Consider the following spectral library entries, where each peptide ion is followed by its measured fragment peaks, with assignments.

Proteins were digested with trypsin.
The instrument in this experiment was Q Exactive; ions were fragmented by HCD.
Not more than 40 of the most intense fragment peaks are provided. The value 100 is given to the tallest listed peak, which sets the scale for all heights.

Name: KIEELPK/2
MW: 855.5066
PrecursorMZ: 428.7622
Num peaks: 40
110.07 2
129.10 18 y1-18
130.09 2 y1-17
136.08 4
141.10 2
147.11 4 y1
149.04 8
167.06 15
169.10 2
169.13 9
175.12 4
197.13 4
197.17 5
219.12 4
225.04 4
226.15 4 y2-18
233.13 9
244.13 2
244.17 17 y2
338.18 9
341.02 11
343.00 3
357.25 2 y3
359.03 100
360.17 6
364.20 3
372.18 5
396.70 6
420.25 5 precursor-17^2
449.21 2
467.22 5
483.24 2 b4-17
578.25 2
596.26 11
613.36 3 b5
615.33 7 y5
630.35 3
709.35 4
719.34 16
728.42 8 y6
How sure: 0.99

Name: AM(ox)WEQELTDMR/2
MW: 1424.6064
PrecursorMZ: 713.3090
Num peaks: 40
110.07 18
120.08 30
129.10 34
130.07 17
136.08 25
138.06 100
155.08 10 b2-64
159.09 36 immonium W
170.06 7
175.12 14 y1
188.07 7
199.18 22
202.05 40
219.08 37 b2
258.11 8 EQ internal
306.12 6
306.16 72 y2
312.16 7
316.13 8 WE internal
405.16 11 b3
518.10 7
522.24 10 y4
635.32 19 y5
648.23 7
657.05 6
681.31 8
683.18 15
684.17 9
724.41 11
764.37 19 y6
813.79 7
847.81 9
871.49 9
875.40 12 y7-17
892.42 39 y7
914.52 8
1003.45 6 y8-18
1021.46 29 y8
1207.53 44 y9
1208.55 28
How sure: 0.99

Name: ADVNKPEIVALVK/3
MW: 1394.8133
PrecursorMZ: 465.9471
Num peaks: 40
110.07 22
113.07 15
120.08 25
129.10 100 y1-18
130.09 18 y1-17
141.07 86
147.11 34 y1
153.10 15
158.09 89
159.08 35 a2
171.11 20
175.12 29
186.09 40
187.07 33 b2
187.11 20
187.14 17
201.12 21
209.09 24
226.12 43
243.15 21
246.18 19 y2
269.13 25
284.20 23
288.20 49
295.17 16
361.02 26
362.03 40
363.02 16
417.25 24
430.30 22 y4
432.09 19
510.29 17
529.37 16 y5
530.33 82
623.38 23
643.41 72
701.43 20
744.46 88
825.48 24
868.55 78 y8
How sure: 0.99

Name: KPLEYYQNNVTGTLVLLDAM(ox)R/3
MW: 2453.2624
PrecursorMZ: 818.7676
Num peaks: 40
110.07 59
120.08 100
129.10 92
136.08 74 immonium Y
159.09 43
175.12 24 y1
185.13 29
185.17 22
215.14 22
249.12 19
329.19 20 y3-64
332.20 23
389.18 21
393.19 21 y3
444.22 33 y4-64
508.22 33 y4
532.29 23
557.30 25 y5-64
575.78 20 b9^2
602.31 24
603.32 44
621.30 55 y5
670.39 49 y6-64
734.39 65 y6
769.46 56 y7-64
794.40 23 b6
802.44 27
833.45 46 y7
863.48 18
876.48 19
922.46 18 b7
991.52 49
1036.51 19 b8
1040.60 27 y10-64
1104.59 29 y10
1141.67 54
1142.65 23
1150.55 32 b9
1203.61 93
1205.64 50 y11
How sure: 0.99

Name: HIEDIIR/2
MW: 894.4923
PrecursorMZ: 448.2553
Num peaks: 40
110.07 47 immonium H
120.08 23
129.10 16
131.08 5
136.08 19
143.12 12
147.11 6
149.05 6
150.05 4
155.08 4
157.10 4
167.06 17
168.06 8
169.05 8
175.12 21 y1
188.07 5
205.10 15
223.06 7
223.16 28 a2
225.04 4
226.04 5
227.04 4
251.15 10 b2
292.13 9
343.01 5
344.02 8
346.00 5
359.03 9
360.03 42
361.03 52
362.03 100
363.02 12
401.29 11 y3
430.09 5
432.09 5
460.25 9
516.32 5 y4
573.34 5
645.36 24 y5
758.44 21 y6
How sure: 0.99